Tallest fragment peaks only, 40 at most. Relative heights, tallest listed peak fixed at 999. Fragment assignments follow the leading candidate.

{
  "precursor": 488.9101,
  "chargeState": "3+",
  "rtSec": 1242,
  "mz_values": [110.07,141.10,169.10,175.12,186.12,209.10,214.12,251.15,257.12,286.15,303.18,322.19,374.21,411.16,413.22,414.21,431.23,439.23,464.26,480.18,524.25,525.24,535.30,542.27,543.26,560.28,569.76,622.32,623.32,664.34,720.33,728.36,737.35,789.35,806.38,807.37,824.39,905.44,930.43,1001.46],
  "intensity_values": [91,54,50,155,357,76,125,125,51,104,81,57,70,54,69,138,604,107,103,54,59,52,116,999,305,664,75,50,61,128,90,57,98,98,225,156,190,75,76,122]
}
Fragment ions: 175.12 y1, 303.18 y2, 374.21 y3, 431.23 y4, 542.27 y5, 728.36 y7, 930.43 y9, 1001.46 y10, 569.76 y11²⁺, 214.12 b2, 464.26 b4, 535.30 b5, 622.32 b6, 737.35 b7, 824.39 b8, 286.15 y2-NH3, 413.22 y4-H2O, 414.21 y4-NH3, 525.24 y5-NH3, 623.32 y6-H2O, 720.33 b7-NH3, 806.38 b8-H2O, 807.37 b8-NH3, 905.44 b9-H2O, 186.12 a2, 209.10 int. HA, 251.15 int. IH, 257.12 int. GAQ, 322.19 int. IHA, 411.16 int. HASD, 110.07 immonium H
Possible peptides:
1. NVIHASDSVE[-18.0106]GAQR - 0.60
2. NVIHASDS[-18.0106]VEGAQR - 0.25
Same sequence; the site is what is uncertain.
Protein: Nucleoside diphosphate kinase, mitochondrial (NME4, O00746)
Taxon: Homo sapiens
Neutral mass: 1463.708 Da

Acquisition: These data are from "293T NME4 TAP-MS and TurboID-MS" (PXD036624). Sample origin: Homo sapiens. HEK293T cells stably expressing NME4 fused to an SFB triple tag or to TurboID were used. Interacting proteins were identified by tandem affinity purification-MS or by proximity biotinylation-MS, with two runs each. Sample details: strain: HEK293T; material: cells; treatment: bait: NME4. Digest: trypsin. Fragment spectra were generated by HCD and measured on Q Exactive HF.